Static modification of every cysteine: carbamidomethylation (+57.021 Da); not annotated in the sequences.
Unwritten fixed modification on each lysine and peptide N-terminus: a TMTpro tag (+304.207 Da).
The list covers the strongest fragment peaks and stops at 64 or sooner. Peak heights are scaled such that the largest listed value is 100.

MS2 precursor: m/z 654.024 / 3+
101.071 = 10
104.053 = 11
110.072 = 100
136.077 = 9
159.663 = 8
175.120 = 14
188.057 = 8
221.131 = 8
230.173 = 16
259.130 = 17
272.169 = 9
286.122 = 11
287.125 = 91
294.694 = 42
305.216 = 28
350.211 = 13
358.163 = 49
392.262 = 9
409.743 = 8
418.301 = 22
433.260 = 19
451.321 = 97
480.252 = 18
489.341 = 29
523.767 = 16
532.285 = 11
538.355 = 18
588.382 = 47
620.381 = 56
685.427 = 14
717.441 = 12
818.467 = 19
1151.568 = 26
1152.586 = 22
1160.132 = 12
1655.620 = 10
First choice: IAMHSDSQTFSK [99%]
Monoisotopic mass: 1959.0381 Da | From protein: Calpain-7 (Capn7, Q9R1S8) | Location: 408-419 | Precursor neutral mass: 1959.050 Da | Order not shown by the fragments: H4-D6, Q8-T9
What each peak is: 110.07: H immonium; 451.32: y1; 620.38: b3; 489.34: b2; 305.22: whole tag; 418.30: b1; 538.36: y2; 480.25: b6++; 523.77: b7++; 685.43: y3; 104.05: M immonium; 101.07: Q immonium

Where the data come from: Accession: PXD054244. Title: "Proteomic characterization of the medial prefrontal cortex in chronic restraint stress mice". Organism(s): Mus musculus. Sample details: material: medial prefrontal cortex. The digest was prepared with trypsin. Run on Orbitrap Fusion Lumos.